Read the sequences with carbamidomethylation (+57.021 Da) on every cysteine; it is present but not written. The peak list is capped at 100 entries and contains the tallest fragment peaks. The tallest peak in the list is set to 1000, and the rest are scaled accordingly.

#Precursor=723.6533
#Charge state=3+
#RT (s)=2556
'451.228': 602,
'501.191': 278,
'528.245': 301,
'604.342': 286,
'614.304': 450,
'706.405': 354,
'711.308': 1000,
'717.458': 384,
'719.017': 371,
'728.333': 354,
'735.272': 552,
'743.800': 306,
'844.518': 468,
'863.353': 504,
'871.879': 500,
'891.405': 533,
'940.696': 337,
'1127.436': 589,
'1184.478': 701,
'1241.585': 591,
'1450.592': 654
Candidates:
  NLQAWAGLMGPDYNYFER, carrying an aluminium ion in place of three protons (+23.958 Da) at an undetermined site | low
Assigned peaks: 451.228: y3, 614.304: y4, 711.308: y5-NH3, 728.333: y5, 863.353: y14-NH3²⁺, 871.879: y14²⁺, 891.405: y6, 1127.436: y8, 1184.478: y9

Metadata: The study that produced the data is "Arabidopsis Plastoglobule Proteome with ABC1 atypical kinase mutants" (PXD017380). The sample analysed here came from Arabidopsis thaliana. The digestion used trypsin. The instrument used was Q Exactive.